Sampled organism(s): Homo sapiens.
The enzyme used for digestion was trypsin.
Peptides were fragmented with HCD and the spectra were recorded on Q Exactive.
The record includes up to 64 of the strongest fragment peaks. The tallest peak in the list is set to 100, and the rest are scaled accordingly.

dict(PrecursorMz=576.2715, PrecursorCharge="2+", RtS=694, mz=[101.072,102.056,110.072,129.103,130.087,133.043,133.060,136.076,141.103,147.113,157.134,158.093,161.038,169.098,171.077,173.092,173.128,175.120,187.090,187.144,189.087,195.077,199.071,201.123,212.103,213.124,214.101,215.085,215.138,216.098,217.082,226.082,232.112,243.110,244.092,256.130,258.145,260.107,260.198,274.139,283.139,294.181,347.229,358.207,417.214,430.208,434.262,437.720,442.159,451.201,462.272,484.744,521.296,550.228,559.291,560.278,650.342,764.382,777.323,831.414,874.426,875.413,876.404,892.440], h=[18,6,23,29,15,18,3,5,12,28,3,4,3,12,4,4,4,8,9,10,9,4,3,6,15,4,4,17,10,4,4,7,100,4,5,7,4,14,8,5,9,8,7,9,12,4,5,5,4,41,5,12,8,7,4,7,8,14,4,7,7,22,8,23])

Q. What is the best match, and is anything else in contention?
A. C(cam)VQNESSSLK
Match confidence: confident, 99%
Could also be: none close

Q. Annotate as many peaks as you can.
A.
101.072 → imm(Q)
102.056 → imm(E)
129.103 → y1-H2O
130.087 → y1-NH3
133.043 → a1
147.113 → y1
173.128 → SL-CO internal
189.087 → ES-CO internal
199.071 → ES-H2O internal
201.123 → SL internal
216.098 → NE-CO internal
217.082 → ES internal
226.082 → NE-H2O internal
232.112 → a2
243.110 → QN internal
244.092 → NE internal
260.107 → b2
260.198 → y2
347.229 → y3
434.262 → y4
437.720 → y8-H2O^2
521.296 → y5
650.342 → y6
764.382 → y7
874.426 → y8-H2O
875.413 → y8-NH3
892.440 → y8

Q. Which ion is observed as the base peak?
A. m/z 232.112 is labelled a2, which refers to the first 2 residues (CV), charge 1+, minus CO.

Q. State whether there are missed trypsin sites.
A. Missed sites: 0.

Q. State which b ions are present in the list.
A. b2.

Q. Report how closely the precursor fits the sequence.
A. From the calculated m/z, 576.2717, an error of -0.3 ppm follows.